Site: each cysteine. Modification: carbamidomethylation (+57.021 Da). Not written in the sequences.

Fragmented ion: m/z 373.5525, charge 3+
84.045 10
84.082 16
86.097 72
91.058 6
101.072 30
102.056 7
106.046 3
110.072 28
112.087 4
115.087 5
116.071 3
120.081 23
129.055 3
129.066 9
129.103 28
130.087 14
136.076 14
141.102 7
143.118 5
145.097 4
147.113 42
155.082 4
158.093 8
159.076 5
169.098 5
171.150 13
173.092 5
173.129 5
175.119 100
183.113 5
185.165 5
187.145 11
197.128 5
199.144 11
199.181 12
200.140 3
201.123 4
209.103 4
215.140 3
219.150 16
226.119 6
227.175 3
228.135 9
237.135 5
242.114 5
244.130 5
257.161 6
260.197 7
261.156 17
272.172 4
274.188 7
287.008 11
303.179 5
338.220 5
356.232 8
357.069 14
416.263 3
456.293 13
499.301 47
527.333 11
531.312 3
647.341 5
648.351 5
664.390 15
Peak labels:
175.119 y1
456.293 y4
527.333 y5
664.390 y6
531.312 y10^2
129.066 b2
158.093 y1-NH3
101.072 a2
84.045 imm. Q-NH3
86.097 imm. L/I
110.072 imm. H
112.087 imm. R-NH3
Proposed peptides:
1. GAQVVHAPALR [high]
Modifications: none
Formula: C49H83N17O13
Mass error: +0.0 ppm
Share of listed intensity explained: 39%
Bond coverage: 6 of 10
From protein: Bifunctional uroporphyrinogen-III synthetase/response regulator domain protein (SRIMR7_25425, A0ABY3Z5E3)
Species: Streptomyces rimosus
Stretches of unproven order: Q3-V5, P8-L10

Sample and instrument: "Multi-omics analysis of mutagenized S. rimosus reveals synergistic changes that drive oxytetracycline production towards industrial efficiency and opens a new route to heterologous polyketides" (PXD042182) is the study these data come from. Sampled organism(s): Streptomyces rimosus subsp. rimosus. Recorded for this sample: material: cells. Protease: trypsin. What were the spectra measured on? Q Exactive HF. Where isotope peaks gave a fragment's charge, it was converted to its singly charged m/z.